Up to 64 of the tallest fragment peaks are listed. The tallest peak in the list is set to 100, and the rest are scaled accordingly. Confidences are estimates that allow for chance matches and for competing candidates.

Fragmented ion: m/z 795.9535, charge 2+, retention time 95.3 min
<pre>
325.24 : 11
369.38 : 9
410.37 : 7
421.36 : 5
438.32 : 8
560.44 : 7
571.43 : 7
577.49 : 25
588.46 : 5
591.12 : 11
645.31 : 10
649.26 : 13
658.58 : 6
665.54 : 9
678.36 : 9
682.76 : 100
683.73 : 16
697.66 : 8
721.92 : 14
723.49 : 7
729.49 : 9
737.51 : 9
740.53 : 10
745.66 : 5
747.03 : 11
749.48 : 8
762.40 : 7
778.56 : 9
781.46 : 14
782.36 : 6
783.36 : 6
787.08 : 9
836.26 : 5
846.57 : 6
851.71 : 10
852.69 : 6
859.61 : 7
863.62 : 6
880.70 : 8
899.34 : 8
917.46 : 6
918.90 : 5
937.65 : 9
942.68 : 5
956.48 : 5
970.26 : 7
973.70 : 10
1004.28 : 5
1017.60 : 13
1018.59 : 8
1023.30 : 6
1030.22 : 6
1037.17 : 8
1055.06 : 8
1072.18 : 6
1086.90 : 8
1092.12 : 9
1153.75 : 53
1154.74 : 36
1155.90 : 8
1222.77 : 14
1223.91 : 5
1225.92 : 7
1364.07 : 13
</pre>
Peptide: LNPLPNPSYLLPPR (0.40)
Measured neutral mass: 1589.892 Da
Fragment matches: y3 (369.38), y8 (942.68), y10 (1153.75), y12 (1364.07), y12²⁺ (682.76), b3 (325.24), b4 (438.32), b6 (649.26), b11 (1222.77), y6-H2O (740.53), b4-NH3 (421.36), b7-NH3 (729.49), a4 (410.37), y5-H2O or y10²⁺ (577.49), parent-H2O²⁺ (787.08), y10 13C (1154.74), b11 13C (1223.91)

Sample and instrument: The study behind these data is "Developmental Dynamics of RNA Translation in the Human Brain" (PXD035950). Biological source: Homo sapiens. Sample details: material: neurons. Enzymatic digestion was performed using trypsin. MS/MS on LTQ Orbitrap Velos, fragmentation by CID. Fragment masses are of low resolution, good to about 0.5 m/z.